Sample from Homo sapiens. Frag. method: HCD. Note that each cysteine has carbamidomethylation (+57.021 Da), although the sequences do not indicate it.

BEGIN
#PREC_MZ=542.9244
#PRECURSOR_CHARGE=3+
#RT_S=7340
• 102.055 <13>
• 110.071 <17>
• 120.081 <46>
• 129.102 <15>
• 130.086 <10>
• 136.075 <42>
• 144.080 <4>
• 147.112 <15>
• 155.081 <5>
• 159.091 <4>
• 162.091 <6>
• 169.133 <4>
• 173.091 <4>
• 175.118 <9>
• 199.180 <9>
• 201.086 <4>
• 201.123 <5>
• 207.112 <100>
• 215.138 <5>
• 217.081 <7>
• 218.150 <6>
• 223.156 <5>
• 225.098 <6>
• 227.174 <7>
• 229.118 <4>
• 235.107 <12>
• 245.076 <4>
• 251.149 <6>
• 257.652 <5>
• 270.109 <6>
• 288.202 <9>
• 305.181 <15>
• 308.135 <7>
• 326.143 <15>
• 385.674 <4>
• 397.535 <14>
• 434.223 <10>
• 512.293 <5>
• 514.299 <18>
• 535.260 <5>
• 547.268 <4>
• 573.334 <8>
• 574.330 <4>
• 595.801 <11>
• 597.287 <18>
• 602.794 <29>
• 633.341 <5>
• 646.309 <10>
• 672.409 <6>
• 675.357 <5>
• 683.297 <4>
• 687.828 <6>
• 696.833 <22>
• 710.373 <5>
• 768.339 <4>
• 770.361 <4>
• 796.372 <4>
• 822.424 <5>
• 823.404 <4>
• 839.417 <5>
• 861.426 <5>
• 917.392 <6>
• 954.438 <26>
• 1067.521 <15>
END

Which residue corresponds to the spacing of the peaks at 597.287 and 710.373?
Gap: 113.086 | Match: leucine or isoleucine (L/I) | Residue mass: 113.084

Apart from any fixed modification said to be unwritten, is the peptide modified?
Negative.

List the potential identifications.
SFTSHIDELYESAK
Chance of being right: 0.99
Close rivals: none close

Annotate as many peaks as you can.
a2 = 207.112, imm F = 120.081, imm Y = 136.075, y10 2+ = 602.794, y8 = 954.438, y12 2+ = 696.833, y5 = 597.287, imm H = 110.071, y1 = 147.112, y9 = 1067.521, internal-TSH = 326.143, y3 = 305.181, y1-H2O = 129.102, imm E = 102.055, b2 = 235.107, y4 = 434.223, y11 2+ = 646.309, y1-NH3 = 130.086, internal-TSH-H2O = 308.135, internal-ES = 217.081, internal-HI = 251.149, y12-H2O 2+ = 687.828, internal-SH = 225.098, b8 = 917.392, y2 = 218.150, y7 = 839.417, y2-NH3 = 201.123, y6 = 710.373, internal-HI-CO = 223.156, b7-H2O 2+ = 385.674, internal-ID = 229.118, y13 2+ = 770.361, internal-DE = 245.076